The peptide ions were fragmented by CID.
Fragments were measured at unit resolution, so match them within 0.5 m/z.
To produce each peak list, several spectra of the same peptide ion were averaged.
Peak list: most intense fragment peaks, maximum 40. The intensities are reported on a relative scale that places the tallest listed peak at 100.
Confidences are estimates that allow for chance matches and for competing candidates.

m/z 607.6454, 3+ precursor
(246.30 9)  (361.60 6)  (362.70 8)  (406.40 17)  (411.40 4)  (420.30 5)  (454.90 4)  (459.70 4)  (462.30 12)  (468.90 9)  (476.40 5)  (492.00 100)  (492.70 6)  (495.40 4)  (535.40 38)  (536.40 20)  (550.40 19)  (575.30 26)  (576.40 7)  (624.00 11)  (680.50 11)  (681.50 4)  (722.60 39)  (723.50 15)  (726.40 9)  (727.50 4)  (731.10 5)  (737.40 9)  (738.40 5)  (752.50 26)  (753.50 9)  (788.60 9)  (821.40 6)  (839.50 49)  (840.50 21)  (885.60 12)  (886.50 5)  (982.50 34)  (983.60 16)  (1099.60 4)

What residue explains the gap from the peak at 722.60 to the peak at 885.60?
The step is 163.00; tyrosine (Y) has residue mass 163.06 and matches it.

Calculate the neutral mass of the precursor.
Result 1819.914 Da; calc: (m/z − 1.00728) × 3.

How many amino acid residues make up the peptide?
15 residues long.

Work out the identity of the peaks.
{"246.30": "y2", "462.30": "y4", "575.30": "y5", "722.60": "y6", "885.60": "y7", "982.50": "y8", "492.00": "y8^2+", "535.40": "y9^2+", "476.40": "b4", "752.50": "b6", "839.50": "b7", "420.30": "b7^2+", "468.90": "b8^2+", "1099.60": "b9", "550.40": "b9^2+", "624.00": "b10^2+", "680.50": "b11^2+", "731.10": "b12^2+", "788.60": "b13^2+", "821.40": "b7-H2O", "411.40": "b7-H2O^2+", "576.40": "y5 M+1", "723.50": "y6 M+1", "753.50": "b6 M+1", "840.50": "b7 M+1", "886.50": "y7 M+1", "983.60": "y8 M+1"}

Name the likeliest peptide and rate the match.
1. FDRGYISPYFITDVK (confidence 99%)

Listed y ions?
y2, y4, y5, y6, y7, y8 and y9.